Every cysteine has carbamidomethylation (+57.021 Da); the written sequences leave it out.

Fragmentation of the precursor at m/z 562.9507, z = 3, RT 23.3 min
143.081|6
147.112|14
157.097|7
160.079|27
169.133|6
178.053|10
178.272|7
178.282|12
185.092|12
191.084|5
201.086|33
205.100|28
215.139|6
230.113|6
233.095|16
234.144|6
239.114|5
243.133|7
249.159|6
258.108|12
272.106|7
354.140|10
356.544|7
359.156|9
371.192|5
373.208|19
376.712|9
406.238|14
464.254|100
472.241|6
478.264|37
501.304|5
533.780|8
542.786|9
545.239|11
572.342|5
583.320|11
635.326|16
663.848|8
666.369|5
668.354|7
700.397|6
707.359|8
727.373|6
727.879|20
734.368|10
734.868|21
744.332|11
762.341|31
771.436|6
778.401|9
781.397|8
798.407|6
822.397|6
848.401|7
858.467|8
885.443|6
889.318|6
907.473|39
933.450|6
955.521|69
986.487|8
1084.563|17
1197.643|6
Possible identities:
1) MTGAEIEPSAQAKPEK	99%
Modifications: none
Elemental formula: C71H119N19O26S
Monoisotopic mass: 1685.8294 Da
Mass error: +0.5 ppm
Protein match: G-protein coupled receptor-associated sorting protein 2 (GPRASP2, Q96D09)
Order not shown by the fragments: G3-A4, P14-E15
Explained peaks: y(1) at 147.112, a(2) at 205.100, internal-TGA at 230.113, b(2) at 233.095, internal-GAE at 258.108, b(3)-H2O at 272.106, internal-TGAE at 359.156, internal-GAEI at 371.192, y(3) at 373.208, y(9)^2+ at 478.264, y(4) at 501.304, y(10)-H2O^2+ at 533.780, y(10)^2+ at 542.786, y(5) at 572.342, internal-PSAQAK at 583.320, y(12)^2+ at 663.848, y(6) at 700.397, y(14)^2+ at 727.879, y(7) at 771.436, y(15)^2+ at 778.401, y(8) at 858.467, y(9) at 955.521, y(10) at 1084.563, y(11) at 1197.643

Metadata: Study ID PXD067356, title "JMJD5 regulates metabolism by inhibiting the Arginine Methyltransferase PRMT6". The study's record names Homo sapiens and Mus musculus. Sample conditions: genotype: JMJD5 wild type. The digestion used trypsin. Data were collected with HCD fragmentation on Orbitrap Fusion Lumos.